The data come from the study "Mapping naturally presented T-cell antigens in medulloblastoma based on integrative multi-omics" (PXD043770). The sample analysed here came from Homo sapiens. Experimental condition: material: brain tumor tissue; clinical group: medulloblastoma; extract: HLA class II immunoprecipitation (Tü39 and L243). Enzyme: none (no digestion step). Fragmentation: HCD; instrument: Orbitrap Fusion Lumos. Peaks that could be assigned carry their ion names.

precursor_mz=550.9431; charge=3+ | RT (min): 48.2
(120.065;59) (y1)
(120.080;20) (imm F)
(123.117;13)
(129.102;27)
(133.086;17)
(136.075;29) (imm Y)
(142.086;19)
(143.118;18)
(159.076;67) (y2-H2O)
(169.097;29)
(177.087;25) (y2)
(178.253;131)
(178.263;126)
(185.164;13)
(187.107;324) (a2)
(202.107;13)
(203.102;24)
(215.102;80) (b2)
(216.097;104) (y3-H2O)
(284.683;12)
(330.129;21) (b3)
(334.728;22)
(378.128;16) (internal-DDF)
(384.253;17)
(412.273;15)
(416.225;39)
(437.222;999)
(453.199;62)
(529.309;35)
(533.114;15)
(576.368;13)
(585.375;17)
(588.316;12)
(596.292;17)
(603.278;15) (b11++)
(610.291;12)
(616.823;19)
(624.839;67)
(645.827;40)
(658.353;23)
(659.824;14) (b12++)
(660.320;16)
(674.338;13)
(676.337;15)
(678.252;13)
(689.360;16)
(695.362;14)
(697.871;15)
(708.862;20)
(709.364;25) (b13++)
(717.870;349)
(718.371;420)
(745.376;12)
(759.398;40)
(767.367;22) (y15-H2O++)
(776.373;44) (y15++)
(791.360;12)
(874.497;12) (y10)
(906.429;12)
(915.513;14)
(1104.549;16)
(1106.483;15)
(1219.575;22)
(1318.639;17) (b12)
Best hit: VDDFYHGTKAALVGGT (99%)
PTMs: none
Chemical formula: C74H111N19O24
Calculated monoisotopic mass: 1649.8049 Da
Precursor error: +1.5 ppm
Explained intensity: 24%
Cleavages seen: 9 of 15
Species: Homo sapiens
Stretches of unproven order: F4-H6, G7-A11